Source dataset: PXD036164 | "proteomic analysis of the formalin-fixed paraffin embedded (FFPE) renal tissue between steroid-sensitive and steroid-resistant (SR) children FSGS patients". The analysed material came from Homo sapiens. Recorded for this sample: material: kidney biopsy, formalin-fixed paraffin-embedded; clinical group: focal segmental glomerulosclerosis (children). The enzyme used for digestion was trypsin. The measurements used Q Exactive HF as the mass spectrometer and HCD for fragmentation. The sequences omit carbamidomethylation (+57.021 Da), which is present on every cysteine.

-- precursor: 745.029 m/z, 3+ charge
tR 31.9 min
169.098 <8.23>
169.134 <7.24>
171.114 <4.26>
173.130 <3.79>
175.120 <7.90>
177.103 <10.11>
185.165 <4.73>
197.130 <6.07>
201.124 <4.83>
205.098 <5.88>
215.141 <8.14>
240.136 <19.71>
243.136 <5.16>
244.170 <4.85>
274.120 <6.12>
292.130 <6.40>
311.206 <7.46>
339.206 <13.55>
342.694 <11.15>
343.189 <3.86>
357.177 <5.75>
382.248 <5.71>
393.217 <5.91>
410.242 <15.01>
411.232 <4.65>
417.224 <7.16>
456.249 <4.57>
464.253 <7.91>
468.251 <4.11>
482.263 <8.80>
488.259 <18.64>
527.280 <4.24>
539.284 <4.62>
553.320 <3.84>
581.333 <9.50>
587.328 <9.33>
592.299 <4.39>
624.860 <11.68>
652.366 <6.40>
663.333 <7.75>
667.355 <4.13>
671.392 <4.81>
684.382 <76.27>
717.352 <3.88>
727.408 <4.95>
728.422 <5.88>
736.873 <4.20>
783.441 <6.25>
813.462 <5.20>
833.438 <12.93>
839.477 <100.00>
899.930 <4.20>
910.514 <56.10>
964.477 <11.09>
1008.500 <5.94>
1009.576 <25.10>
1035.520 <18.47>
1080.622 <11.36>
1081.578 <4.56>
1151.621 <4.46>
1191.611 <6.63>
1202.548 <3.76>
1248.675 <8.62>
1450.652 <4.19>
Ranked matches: {"GFSLELSDHSETM[Oxidation]VPVAGQGR": "90%"}
Modifications: oxidation on M13; Intensity explained: 25%; Backbone bonds with an ion: 8 of 20; Protein's organism: Homo sapiens; Measured neutral mass: 2232.065 Da
What each peak is: 175.120 y1 | 177.103 a2 | 205.098 b2 | 274.120 b3-H2O | 292.130 b3 | 342.694 y7++ | 417.224 y4 | 488.259 y5 | 587.328 y6 | 667.355 y7-NH3 | 684.382 y7 | 899.930 b17-H2O++ | 1202.548 b11
Further peaks fit a co-eluting peptide: ADIGVAMGIAGSDVSK, charge 2, m/z 745.89; its peaks: 357.177 b4 | 456.249 b5 | 592.299 y6 | 663.333 y7 | 833.438 y9 | 964.477 y10 | 1035.520 y11 | 1191.611 y13